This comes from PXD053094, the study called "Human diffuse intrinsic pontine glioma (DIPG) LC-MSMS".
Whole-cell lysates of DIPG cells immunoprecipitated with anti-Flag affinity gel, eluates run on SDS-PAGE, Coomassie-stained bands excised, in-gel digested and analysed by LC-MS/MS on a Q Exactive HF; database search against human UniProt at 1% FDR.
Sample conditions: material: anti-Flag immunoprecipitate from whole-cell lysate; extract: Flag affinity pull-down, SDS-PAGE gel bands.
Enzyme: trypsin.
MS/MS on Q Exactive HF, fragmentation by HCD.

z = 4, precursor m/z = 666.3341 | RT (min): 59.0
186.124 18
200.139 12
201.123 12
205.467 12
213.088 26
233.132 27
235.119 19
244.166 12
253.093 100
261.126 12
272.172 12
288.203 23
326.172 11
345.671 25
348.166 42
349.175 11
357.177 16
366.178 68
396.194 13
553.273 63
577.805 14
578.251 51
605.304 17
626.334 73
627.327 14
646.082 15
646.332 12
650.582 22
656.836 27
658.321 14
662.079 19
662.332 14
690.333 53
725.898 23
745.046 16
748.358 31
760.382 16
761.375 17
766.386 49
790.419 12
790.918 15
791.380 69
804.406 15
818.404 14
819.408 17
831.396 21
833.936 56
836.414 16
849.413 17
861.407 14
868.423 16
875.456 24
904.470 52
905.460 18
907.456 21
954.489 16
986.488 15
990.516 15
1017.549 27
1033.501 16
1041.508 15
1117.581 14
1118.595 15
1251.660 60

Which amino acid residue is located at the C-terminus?
R = arginine.

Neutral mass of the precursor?
Computed: 2661.307 Da. Method: (m/z − 1.00728) × 4.

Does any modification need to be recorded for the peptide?
Modified: yes (oxidation on M9).

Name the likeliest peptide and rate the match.
HDIPDLGTM(+15.99)SEAKPHLITHGFSSR
ID confidence: 99%

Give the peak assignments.
b2+ = 253.09; y11++ = 626.33; y7+ = 791.38; b3+ = 366.18; y5+ = 553.27; y11+ = 1251.66; y15++ = 833.94; y6+ = 690.33; y8+ = 904.47; b5+ = 578.25; y21+++ = 766.39; b3-H2O+ = 348.17; b7+ = 748.36; y9+ = 1017.55; PD internal = 213.09; y6++ = 345.67; y16-CH4SO++ = 875.46; y13++ = 725.90; b8-H2O+ = 831.40; y16++ = 907.46; PH internal = 235.12; precursor-NH3++++ = 662.08; b8+ = 849.41; y16+++ = 605.30; y18-CH4SO++ = 954.49; y18++ = 986.49; y14++ isotope = 790.92; y10++ = 577.81; precursor-NH3++++ isotope = 662.33; y7++ = 396.19; y14++ = 790.42; AK internal = 200.14; DIP internal = 326.17

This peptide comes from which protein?
U3 small nucleolar ribonucleoprotein protein IMP4 (IMP4, Q96G21), residues 171 to 194.

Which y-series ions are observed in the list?
y5, y6, y7, y8, y9, y10, y11, y13, y14, y15, y16, y18 and y21.

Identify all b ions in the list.
b2, b3, b5, b7 and b8.

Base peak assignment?
The peak at m/z 253.093 is assigned to b2+, which represents the first 2 residues (HD), charge 1+.